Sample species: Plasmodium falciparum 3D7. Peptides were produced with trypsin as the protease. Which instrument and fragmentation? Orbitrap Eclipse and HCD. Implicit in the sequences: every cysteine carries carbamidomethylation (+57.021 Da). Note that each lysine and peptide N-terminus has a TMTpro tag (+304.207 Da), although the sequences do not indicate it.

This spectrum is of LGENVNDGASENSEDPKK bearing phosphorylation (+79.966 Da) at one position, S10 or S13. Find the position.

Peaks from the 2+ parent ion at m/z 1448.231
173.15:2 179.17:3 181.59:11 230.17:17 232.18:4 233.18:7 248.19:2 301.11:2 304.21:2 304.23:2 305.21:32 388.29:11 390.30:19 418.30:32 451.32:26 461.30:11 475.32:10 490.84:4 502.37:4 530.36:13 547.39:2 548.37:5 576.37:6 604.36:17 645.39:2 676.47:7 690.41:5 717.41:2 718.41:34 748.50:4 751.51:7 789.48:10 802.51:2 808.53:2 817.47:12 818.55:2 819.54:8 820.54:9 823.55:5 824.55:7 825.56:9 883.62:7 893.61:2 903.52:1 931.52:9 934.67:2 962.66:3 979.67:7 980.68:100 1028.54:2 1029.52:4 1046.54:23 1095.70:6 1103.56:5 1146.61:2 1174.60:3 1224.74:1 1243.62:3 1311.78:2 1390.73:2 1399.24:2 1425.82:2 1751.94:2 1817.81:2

LGENVNDGAS(ph)ENSEDPKK, with S10 as the site. The fragment evidence, y(6) at 1311.78 and y(7) at 1425.82, agrees with S10 but not with S13.

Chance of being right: 99%
What each peak is: 451.32 y(1), 883.62 y(2), 980.68 y(3), 1095.70 y(4), 1224.74 y(5), 1311.78 y(6), 1425.82 y(7), 418.30 b(1), 475.32 b(2), 604.36 b(3), 718.41 b(4), 817.47 b(5), 931.52 b(6), 1046.54 b(7), 1103.56 b(8), 1174.60 b(9), 962.66 y(3)-H2O, 1751.94 y(11)-H3PO4, 1028.54 b(7)-H2O, 1029.52 b(7)-NH3, 1243.62 b(10)-H3PO4, 1817.81 b(15)-H3PO4, 390.30 a(1), 576.37 a(3), 690.41 a(4), 789.48 a(5), 903.52 a(6), 1146.61 a(9), 1399.24 parent-H3PO4^2+, 301.11 int. GEN, 502.37 int. PK-CO, 530.36 int. PK, 645.39 int. DPK, 305.21 cleaved tag